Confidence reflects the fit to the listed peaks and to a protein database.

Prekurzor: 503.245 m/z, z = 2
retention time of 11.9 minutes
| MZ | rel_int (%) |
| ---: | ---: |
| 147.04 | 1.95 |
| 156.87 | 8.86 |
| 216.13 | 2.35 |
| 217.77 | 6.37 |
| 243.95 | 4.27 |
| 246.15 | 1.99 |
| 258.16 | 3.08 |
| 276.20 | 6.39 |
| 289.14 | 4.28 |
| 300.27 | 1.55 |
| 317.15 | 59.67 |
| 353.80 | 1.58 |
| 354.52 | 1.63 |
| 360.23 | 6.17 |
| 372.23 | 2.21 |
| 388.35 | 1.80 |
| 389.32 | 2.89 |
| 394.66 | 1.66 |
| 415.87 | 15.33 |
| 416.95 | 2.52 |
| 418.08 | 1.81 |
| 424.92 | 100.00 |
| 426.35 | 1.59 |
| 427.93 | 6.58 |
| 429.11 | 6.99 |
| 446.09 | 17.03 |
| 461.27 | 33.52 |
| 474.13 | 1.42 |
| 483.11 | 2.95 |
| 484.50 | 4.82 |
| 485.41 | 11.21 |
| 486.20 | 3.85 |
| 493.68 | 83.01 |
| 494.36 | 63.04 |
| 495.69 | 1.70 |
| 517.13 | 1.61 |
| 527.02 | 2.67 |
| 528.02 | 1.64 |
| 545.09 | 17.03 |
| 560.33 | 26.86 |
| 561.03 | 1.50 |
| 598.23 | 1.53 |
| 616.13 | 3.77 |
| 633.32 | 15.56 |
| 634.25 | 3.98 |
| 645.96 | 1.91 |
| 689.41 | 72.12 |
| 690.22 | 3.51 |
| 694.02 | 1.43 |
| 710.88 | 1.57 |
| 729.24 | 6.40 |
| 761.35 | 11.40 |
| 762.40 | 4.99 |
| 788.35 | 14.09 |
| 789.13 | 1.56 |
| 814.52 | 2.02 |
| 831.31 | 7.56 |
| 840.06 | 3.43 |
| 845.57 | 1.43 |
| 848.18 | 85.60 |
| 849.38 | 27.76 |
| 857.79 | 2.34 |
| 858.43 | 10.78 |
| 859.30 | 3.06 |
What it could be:
1. C(cam)GVEVTNAR, 0.99
Modifications: carbamidomethylation on C1; Elemental formula: C39H68N14O15S; Monoisotopic mass: 1004.4709 Da; Bonds covered: 6 of 8; Protein: DNA-directed RNA polymerase subunit beta' (rpoC, B2UQY1); Position in protein: 91-99; Taxon: Akkermansia muciniphila; Neutral mass: 1004.475 Da; Order taken from the database: C1-G2, N7-A8
Peak labels: 360.23 [y3] | 461.27 [y4] | 560.33 [y5] | 689.41 [y6] | 788.35 [y7] | 317.15 [b3] | 446.09 [b4] | 545.09 [b5] | 831.31 [b8] | 289.14 [a3] | 494.36 [precursor-H2O++] | 690.22 [y6 iso1]

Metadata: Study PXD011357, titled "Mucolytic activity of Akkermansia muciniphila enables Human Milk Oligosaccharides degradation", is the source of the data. Sample organism: Akkermansia muciniphila ATCC BAA-835. The sample: strain: Muc T (ATCC BAA-835); material: cells; genotype: wild type; medium: basal medium with 0.5% purified mucin; time: 15 h. The proteins were cleaved with trypsin. Data were collected with CID fragmentation on LTQ Orbitrap. Fragment m/z values are accurate only to about 0.5.